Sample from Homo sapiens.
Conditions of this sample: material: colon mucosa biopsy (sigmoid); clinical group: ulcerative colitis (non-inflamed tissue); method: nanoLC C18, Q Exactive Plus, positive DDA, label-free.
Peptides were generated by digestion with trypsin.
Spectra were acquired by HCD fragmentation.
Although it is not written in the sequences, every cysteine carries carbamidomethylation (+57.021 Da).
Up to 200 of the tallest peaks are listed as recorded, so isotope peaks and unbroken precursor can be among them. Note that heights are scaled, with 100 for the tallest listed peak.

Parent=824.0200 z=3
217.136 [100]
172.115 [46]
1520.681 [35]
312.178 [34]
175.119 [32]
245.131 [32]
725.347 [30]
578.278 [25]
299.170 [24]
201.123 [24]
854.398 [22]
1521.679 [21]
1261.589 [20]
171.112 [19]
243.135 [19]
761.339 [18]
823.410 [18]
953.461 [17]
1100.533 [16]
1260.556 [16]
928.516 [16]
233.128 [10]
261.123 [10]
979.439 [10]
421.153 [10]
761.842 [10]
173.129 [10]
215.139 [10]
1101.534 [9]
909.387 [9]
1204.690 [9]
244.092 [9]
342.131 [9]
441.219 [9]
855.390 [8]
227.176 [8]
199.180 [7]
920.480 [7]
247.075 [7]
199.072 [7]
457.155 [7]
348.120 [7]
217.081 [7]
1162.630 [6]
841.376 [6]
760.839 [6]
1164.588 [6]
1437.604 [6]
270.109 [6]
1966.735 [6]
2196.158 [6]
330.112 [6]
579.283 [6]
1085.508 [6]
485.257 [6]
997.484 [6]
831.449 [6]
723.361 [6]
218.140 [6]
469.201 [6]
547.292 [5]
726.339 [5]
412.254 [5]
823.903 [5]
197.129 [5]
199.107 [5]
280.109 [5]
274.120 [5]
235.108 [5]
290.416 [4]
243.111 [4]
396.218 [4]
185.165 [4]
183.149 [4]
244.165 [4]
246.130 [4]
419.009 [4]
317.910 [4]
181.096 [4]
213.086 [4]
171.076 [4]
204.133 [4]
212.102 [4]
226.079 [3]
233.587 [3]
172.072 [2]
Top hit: MIMDTAGNDPYCFVEFHEHR selected as M+1 (prob. 90%)
Mods: only the fixed ones | Elemental formula: C107H153N29O33S3 | Precursor neutral mass: 2469.038 Da (M+1 peak)
Fragment ions:
- 217.136: a2
- 1520.681: y11
- 312.178: y2
- 175.119: y1
- 245.131: b2
- 725.347: y5
- 578.278: y4
- 854.398: y6
- 1521.679: y11 isotope
- 761.339: y11++ isotope
- 953.461: y7
- 1100.533: y8
- 1260.556: y9
- 233.128: internal PY-CO
- 261.123: internal PY
- 421.153: internal PYC
- 761.842: y11++ 2nd isotope
- 1101.534: y8 isotope
- 441.219: y3
- 247.075: internal MD
- 199.072: internal DT-H2O
- 348.120: internal MDT
- 217.081: internal DT
- 760.839: y11++
- 330.112: internal MDT-H2O
- 579.283: y4 isotope
- 218.140: a2 isotope
- 213.086: internal DP
- 172.072: internal GN